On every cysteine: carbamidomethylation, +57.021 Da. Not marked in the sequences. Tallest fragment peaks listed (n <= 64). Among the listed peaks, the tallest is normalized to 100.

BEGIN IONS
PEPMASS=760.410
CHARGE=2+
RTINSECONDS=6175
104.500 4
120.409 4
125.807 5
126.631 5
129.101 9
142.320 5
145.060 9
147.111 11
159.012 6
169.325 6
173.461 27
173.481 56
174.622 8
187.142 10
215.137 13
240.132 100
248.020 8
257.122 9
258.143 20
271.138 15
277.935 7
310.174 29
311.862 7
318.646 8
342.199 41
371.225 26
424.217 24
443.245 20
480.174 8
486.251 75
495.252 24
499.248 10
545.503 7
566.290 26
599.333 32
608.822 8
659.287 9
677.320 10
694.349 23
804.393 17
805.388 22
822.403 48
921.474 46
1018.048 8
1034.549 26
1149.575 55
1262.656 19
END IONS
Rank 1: (+43.01)-TILDLVQQAANYK [highly likely, 90%]
Elemental formula: C67H110N18O22; Monoisotopic mass: 1518.8042 Da; Matched intensity: 72%; Backbone bonds with an ion: 12 of 12; Observed mass: 1518.805 Da; Order not shown by the fragments: none
Matched peaks: [(147.111, "y1"), (310.174, "y2"), (424.217, "y3"), (495.252, "y4"), (566.290, "y5"), (694.349, "y6"), (822.403, "y7"), (921.474, "y8"), (1034.549, "y9"), (1149.575, "y10"), (1262.656, "y11"), (145.060, "b1"), (258.143, "b2"), (371.225, "b3"), (486.251, "b4"), (599.333, "b5"), (129.101, "y1-18"), (677.320, "y6-17"), (805.388, "y7-17"), (240.132, "b2-18"), (257.122, "internal QQ"), (271.138, "internal QAA"), (342.199, "internal ILD")]

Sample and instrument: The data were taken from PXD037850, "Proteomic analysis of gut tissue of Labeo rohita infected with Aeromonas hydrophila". The specimen is from Labeo rohita. Cleavage enzyme: trypsin. The instrument in this experiment was Orbitrap Fusion; ions were fragmented by HCD.